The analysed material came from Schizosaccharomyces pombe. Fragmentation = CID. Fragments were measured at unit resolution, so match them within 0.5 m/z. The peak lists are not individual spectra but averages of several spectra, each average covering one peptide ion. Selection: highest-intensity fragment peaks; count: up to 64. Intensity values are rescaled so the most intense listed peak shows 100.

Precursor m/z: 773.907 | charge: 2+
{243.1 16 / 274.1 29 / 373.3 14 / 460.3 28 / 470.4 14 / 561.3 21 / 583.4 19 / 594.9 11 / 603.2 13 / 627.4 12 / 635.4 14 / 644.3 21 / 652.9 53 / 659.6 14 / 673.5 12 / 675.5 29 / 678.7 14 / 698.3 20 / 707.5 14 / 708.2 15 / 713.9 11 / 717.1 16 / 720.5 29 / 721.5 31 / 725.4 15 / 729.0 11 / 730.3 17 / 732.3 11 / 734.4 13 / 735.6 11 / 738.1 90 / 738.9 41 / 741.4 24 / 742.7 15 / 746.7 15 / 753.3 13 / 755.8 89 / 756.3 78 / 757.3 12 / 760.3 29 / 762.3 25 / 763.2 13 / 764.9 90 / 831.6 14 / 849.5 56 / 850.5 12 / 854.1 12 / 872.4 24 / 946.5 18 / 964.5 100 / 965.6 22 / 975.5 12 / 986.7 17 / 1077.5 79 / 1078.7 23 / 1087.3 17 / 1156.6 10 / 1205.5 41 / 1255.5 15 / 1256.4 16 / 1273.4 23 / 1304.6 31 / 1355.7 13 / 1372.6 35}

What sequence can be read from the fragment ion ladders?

Converting the precursor at m/z 773.907 (2+) to neutral mass gives 1545.799 Da.

The y series is read from the C-terminus and starts from water plus a proton (19.018):
y2 274.1: +255.1 = a mass that would fit R + V
y3 373.3: +99.2 = V
y4 460.3: +87.0 = S
y5 561.3: +101.0 = T
y7 762.3: +201.0 = a mass that would fit N + S
y8 849.5: +87.2 = S
y9 964.5: +115.0 = D
y10 1077.5: +113.0 = L/I
y11 1205.5: +128.0 = K/Q
y12 1304.6: +99.1 = V
Taking the last y ion from MH+ leaves 242.2 = a mass that would fit E + L/I, or K/Q + N

The b-ion series, read from the N-terminus, with a start of 1.007 (one proton):
b2 243.1: +242.1 = a mass that would fit E + L/I, or K/Q + N
b? 583.4: +340.3 = a gap (residues unknown)
b? 698.3: +114.9 = D
b? 872.4: +174.1 = a mass that would fit A + C, or S + S
b? 1372.6: +500.2 = a gap (residues unknown)
From the end of the b ladder to the whole peptide (MH+, less water): 156.2 = R

The complement of y 762.3 lies 86.9 from b 872.4: S
The complement of y 561.3 lies 114.1 from b 872.4: N
The complement of y 274.1 lies 98.9 from b 1372.6: V

From these steps alone: [242.1 Da]V(K/Q)LDSSNTSVVR. I and L are not distinguished.

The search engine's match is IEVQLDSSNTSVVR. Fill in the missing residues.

- IE: calculated 242.127, observed 242.1
The whole peptide comes to 1545.800 Da, against 1545.799 measured.

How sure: very high
Assignments:
m/z 274.1: y2 +VR
m/z 373.3: y3 +V
m/z 460.3: y4 +S
m/z 561.3: y5 +T
m/z 762.3: y7 +SN
m/z 849.5: y8 +S
m/z 964.5: y9 +D
m/z 1077.5: y10 +L
m/z 1205.5: y11 +Q
m/z 603.2: y11^2+
m/z 1304.6: y12 +V
m/z 652.9: y12^2+
m/z 243.1: b2 +IE
m/z 583.4: b5 +VQL
m/z 698.3: b6 +D
m/z 872.4: b8 +SS
m/z 1372.6: b13
m/z 1255.5: b12-18
m/z 1355.7: b13-17
m/z 764.9: parent-18^2+
m/z 763.2: y7 isotope
m/z 850.5: y8 isotope
m/z 965.6: y9 isotope
m/z 1078.7: y10 isotope